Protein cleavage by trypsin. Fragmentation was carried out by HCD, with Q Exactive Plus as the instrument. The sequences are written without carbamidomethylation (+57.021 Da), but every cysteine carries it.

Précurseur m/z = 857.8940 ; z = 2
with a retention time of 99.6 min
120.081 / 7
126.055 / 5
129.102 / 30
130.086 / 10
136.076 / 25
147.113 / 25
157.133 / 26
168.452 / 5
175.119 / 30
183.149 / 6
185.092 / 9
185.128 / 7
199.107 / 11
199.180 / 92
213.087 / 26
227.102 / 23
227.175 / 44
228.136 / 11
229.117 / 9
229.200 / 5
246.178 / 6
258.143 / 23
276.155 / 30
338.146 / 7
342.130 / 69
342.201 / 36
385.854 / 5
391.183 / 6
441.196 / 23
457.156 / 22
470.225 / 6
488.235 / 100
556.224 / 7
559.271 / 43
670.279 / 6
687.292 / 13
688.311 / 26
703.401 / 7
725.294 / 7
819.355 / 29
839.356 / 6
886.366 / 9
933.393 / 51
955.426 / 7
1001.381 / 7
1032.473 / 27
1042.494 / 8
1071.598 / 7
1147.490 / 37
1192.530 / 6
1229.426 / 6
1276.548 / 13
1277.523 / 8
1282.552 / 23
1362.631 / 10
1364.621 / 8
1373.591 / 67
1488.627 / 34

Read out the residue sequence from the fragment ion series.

The precursor ion (m/z 857.8940, charge 2+) has a neutral mass of 1713.773 Da.

y ions: C-terminus first, starting mass water plus a proton (19.018):
y1 147.113: +128.095 = K
y2 276.155: +129.042 = E
y3 391.183: +115.028 = D
y4 488.235: +97.052 = P
y5 559.271: +71.036 = A
y6 688.311: +129.040 = E
y7 819.355: +131.044 = M
y8 933.393: +114.038 = N
y9 1032.473: +99.080 = V
y10 1147.490: +115.017 = D
y11 1276.548: +129.058 = E
y12 1373.591: +97.043 = P
y13 1488.627: +115.036 = D
Last y -> MH+ (whole peptide): 226.15 = possibly L/I + L/I

Here is the b series, read from the N-terminus and starting from a proton (1.007):
b2 227.175: +226.168 = possibly L/I + L/I
b3 342.201: +115.026 = D

Sequence with mass gaps: <gap 226.168>DPEDVNMEAPDEK.

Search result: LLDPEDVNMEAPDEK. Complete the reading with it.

226.168: LL, 226.168 by calculation
Whole peptide: calculated 1713.777 Da, measured 1713.773.

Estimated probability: 99%
Assigned peaks: y1 = 147.113 | y2 = 276.155 | y3 = 391.183 | y4 = 488.235 | y5 = 559.271 | y6 = 688.311 | y7 = 819.355 | y8 = 933.393 | y9 = 1032.473 | y10 = 1147.490 | y11 = 1276.548 | y12 = 1373.591 | y12++ = 687.292 | y13 = 1488.627 | b2 = 227.175 | b3 = 342.201 | y1-H2O = 129.102 | y1-NH3 = 130.086 | y2-H2O = 258.143 | y4-H2O = 470.225 | a2 = 199.180 | DP-CO internal = 185.092 | PE-CO internal = 199.107 | DP internal = 213.087 | PE internal = 227.102 | LD internal = 229.117 | DPE internal = 342.130 | PEDV internal = 441.196 | DPED internal = 457.156